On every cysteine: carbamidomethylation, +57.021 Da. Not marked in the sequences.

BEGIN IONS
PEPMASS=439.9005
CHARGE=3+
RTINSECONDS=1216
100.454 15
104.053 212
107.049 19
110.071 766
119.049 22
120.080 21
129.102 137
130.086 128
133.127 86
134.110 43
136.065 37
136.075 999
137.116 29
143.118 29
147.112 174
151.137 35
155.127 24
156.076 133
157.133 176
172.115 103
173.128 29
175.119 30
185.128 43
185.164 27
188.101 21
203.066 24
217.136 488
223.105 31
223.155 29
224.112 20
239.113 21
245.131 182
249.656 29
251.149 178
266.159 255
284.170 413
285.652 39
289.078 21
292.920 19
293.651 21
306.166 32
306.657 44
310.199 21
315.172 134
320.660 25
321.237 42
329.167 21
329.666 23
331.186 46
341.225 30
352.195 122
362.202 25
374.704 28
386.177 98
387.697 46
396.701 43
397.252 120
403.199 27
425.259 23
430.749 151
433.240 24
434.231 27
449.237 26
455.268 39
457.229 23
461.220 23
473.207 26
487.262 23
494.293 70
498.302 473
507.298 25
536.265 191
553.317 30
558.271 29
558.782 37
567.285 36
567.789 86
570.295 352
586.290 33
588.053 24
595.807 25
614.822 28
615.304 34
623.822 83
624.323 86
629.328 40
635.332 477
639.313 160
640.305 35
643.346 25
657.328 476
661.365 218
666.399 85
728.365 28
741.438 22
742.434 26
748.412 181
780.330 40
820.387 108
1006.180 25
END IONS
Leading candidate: ALRNDSYTLHK, 99%
Chemical formula: C57H92N18O18; Calculated monoisotopic mass: 1316.6837 Da; Precursor error: -3.1 ppm; Protein match: 26S proteasome regulatory subunit 8 (PSMC5, P62195); Protein's organism: Homo sapiens; Residues whose order the peaks leave open: none
Fragment ions:
mz,ion
136.075,immonium Y
110.071,immonium H
657.328,b_6
498.302,y_4
284.170,y_2
570.295,b_5
266.159,y_2-H2O
661.365,y_5
251.149,LH internal
157.133,a_2
147.112,y_1
639.313,b_6-H2O
129.102,y_1-H2O
130.086,y_1-NH3
352.195,TLH internal
397.252,y_3
820.387,b_7
386.177,RND internal
624.323,y_10^2+ isotope
623.822,y_10^2+
331.186,y_5^2+
185.128,b_2
455.268,b_4
285.652,b_5^2+
558.782,y_9-NH3^2+
567.285,y_9^2+
640.305,b_6-NH3
615.304,y_10-NH3^2+
586.290,b_10^2+
341.225,b_3
558.271,y_9-H2O^2+
223.155,LH-CO internal
249.656,y_4^2+
374.704,y_6^2+
614.822,y_10-H2O^2+
434.231,precursor-NH3^3+
473.207,RNDS internal
643.346,y_5-H2O
320.660,b_6-NH3^2+
203.066,DS internal
461.220,b_8^2+
329.167,b_6^2+

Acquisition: The sample analysed here came from Homo sapiens. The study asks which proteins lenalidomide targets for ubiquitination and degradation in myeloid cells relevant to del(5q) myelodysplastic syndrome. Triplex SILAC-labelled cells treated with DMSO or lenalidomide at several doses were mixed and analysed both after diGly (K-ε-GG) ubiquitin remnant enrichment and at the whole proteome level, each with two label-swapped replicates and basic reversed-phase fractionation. Conditions of this sample: extract: whole proteome; method: triplex SILAC (light/medium/heavy), basic reversed-phase fractionation, Q Exactive; silac mix: light lenalidomide 1 uM, medium lenalidomide 10 uM, heavy DMSO; fraction: 20. For these spectra the fragmentation method was HCD.